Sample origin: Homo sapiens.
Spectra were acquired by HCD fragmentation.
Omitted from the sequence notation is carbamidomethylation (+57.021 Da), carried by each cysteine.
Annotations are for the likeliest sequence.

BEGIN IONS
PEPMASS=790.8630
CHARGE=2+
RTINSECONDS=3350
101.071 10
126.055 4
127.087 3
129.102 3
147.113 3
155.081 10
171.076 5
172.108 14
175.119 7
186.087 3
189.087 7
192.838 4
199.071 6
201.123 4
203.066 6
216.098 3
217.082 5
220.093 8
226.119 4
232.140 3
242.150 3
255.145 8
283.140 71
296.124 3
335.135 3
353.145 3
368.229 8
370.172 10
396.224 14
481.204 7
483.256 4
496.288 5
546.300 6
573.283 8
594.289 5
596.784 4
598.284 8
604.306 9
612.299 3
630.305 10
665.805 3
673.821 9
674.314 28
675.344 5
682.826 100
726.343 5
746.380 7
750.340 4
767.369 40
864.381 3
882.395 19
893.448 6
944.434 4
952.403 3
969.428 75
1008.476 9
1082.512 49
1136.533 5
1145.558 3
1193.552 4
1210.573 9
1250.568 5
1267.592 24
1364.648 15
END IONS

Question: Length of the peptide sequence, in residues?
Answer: 14 residues long.

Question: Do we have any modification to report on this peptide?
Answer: No reportable modification.

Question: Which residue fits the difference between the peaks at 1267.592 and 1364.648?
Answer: The gap is 97.056, which matches proline (P), residue mass 97.053.

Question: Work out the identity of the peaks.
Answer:
y2	220.093
y5	604.306
y6	767.369
y7	882.395
y8	969.428
y9	1082.512
y10	1210.573
y11	1267.592
y12	1364.648
y12²⁺	682.826
y13²⁺	726.343
b2	217.082
b6	612.299
y2-NH3	203.066
y6-NH3	750.340
y7-H2O	864.381
y8-NH3	952.403
y10-NH3	1193.552
y10-H2O²⁺	596.784
y11-NH3	1250.568
y12-H2O²⁺	673.821
y12-NH3²⁺	674.314
b2-H2O	199.071
b3-H2O	296.124
b4-H2O	353.145
b5-H2O	481.204
b6-H2O	594.289
a2	189.087
PG-CO internal	127.087
PG internal	155.081
GQ internal	186.087
LS internal	201.123
QL internal	242.150
PGQ internal	283.140
SPGQ internal	370.172
PGQL internal	396.224
PGQLS internal	483.256
PGQLSD internal	598.284
Imm-Q	101.071

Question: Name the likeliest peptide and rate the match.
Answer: ESPGQLSDYRVENS
Certainty: high

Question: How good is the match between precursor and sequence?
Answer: m/z calculated: 790.8630. Resulting error: 0.0 ppm.